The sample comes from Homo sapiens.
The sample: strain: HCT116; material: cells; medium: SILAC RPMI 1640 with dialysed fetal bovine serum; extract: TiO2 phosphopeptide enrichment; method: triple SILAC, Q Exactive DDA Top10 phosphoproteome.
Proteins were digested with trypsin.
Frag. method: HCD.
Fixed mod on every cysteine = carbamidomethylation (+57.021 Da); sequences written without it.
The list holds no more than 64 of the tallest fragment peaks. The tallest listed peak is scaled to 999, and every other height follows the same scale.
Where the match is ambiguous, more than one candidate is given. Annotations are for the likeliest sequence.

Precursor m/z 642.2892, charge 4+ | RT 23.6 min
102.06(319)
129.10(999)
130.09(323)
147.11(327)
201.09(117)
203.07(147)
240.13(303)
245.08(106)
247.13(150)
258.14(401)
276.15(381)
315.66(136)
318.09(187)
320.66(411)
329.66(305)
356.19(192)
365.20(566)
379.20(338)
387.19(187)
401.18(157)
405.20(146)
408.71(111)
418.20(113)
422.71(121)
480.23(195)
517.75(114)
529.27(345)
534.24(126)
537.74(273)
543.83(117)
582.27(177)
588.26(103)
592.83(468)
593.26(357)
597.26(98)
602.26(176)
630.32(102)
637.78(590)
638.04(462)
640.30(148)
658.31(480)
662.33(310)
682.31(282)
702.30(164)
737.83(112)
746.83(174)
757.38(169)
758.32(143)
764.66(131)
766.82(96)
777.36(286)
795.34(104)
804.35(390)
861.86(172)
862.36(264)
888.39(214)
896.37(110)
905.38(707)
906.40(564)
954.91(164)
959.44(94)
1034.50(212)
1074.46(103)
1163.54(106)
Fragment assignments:
147.11 → y1
276.15 → y2
405.20 → y3
534.24 → y4
662.33 → y5
777.36 → y6
906.40 → y7
1034.50 → y8
517.75 → y8++
1163.54 → y9
582.27 → y9++
682.31 → y11++
746.83 → y12++
804.35 → y13++
861.86 → y14++
905.38 → y15++
954.91 → y16++
401.18 → b3
529.27 → b4
658.31 → b5
329.66 → b5++
757.38 → b6
379.20 → b6++
422.71 → b7++
959.44 → b8
480.23 → b8++
1074.46 → b9
537.74 → b9++
602.26 → b10++
637.78 → b11++
702.30 → b12++
766.82 → b13++
597.26 → b15+++
129.10 → y1-H2O
130.09 → y1-NH3
258.14 → y2-H2O
387.19 → y3-H2O
888.39 → y7-H2O
737.83 → y12-H2O++
795.34 → y13-H2O++
896.37 → y15-H2O++
640.30 → b5-H2O
320.66 → b5-H2O++
102.06 → a1
630.32 → a5
638.04 → precursor-NH3++++
201.09 → int. EA
203.07 → int. SD
245.08 → int. DE
318.09 → int. SDD
862.36 → y14++ iso1
Leading candidate: ERDKEVSDDEAEEKEDKEEEK
Probability: 98%
Could also be: -
Intensity explained: 82%; Bonds covered: 18 of 20; Protein: Heat shock protein HSP 90-alpha (HSP90AA1, P07900); Organism: Homo sapiens; Measured neutral mass: 2565.128 Da; Residues whose order the peaks leave open: E1-D3